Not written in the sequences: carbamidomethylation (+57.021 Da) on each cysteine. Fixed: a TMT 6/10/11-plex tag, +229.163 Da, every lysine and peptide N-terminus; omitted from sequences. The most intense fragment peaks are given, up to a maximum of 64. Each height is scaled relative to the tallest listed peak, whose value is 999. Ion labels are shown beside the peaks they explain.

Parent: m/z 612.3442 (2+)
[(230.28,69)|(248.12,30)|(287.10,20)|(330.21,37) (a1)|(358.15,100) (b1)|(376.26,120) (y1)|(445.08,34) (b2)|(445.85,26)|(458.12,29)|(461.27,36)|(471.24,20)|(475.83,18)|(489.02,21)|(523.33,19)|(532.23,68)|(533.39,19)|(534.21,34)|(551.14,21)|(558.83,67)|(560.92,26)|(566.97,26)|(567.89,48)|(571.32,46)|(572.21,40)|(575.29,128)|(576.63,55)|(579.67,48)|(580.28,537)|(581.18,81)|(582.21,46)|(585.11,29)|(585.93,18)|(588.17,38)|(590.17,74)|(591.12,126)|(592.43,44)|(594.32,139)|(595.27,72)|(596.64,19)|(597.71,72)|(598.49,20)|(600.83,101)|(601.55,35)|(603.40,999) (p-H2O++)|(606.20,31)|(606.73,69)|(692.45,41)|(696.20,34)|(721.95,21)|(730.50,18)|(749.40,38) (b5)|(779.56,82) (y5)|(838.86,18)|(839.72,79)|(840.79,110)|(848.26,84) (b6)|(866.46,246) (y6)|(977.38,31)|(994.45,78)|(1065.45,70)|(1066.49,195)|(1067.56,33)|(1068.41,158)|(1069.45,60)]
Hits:
1. QSSCGVK (0.98)
Chemical formula: C45[13C]8H92N12[15N]2O16S | Calculated mass: 1222.6746 Da | Cleavages seen: 4 of 6 | From protein: C2 domain-containing protein 5 (C2cd5, Q7TPS5) | Residues: 139-145 | Protein's organism: Mus musculus

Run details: The material is from Mus musculus. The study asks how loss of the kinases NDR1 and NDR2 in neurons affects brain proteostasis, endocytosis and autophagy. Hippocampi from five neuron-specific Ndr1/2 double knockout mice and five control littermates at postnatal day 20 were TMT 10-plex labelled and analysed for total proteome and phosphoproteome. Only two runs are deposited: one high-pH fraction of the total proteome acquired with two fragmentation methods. Sample details: strain: C57BL/6J background; material: hippocampus; time: postnatal day 20; extract: total proteome (phospho-enrichment flow-through), high-pH reversed-phase fraction; tmt mix: 5 control and 5 Ndr1/2 double knockout hippocampi; fraction: high-pH fraction 4. Cleavage enzyme: trypsin. Which instrument and fragmentation? Orbitrap Eclipse and CID. Low-resolution MS/MS; allow 0.5 m/z on fragment masses.